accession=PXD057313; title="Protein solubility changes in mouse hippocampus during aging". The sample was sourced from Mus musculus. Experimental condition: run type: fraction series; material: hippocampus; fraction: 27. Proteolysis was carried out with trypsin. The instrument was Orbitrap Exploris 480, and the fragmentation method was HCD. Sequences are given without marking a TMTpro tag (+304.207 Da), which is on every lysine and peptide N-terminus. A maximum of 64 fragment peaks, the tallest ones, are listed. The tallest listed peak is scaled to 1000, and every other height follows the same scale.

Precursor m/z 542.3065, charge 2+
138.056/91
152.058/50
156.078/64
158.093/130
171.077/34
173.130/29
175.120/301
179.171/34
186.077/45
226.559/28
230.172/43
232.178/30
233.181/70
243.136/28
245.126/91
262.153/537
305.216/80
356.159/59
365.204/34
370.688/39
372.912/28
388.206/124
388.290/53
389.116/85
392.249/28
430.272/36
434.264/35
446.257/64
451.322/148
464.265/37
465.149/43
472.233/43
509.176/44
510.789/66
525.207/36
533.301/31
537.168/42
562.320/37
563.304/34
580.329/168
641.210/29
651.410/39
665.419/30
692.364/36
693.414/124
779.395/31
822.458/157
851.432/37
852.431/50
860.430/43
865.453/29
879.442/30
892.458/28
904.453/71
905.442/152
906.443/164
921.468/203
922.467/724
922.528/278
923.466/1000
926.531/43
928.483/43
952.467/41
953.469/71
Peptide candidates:
1) STSLESR 0.95
Modifications: only the fixed ones | Elemental formula: C38[13C]7H79N11[15N]2O17 | Monoisotopic mass: 1082.5892 Da | Mass error: +8.5 ppm | Intensity explained: 27% | Cleavages seen: 5 of 6 | Source protein: Frmpd3 (Frmpd3, A0A3G0YW97) | Position in protein: 1362-1368
Peak labels:
ion	m/z
y1-17	158.093
y1	175.120
y2-17	245.126
y2	262.153
cleaved tag	305.216
b1	392.249
precursor-18^2	533.301
b3-18	562.320
b3	580.329
a4	665.419
y6	692.364
b4	693.414
b5	822.458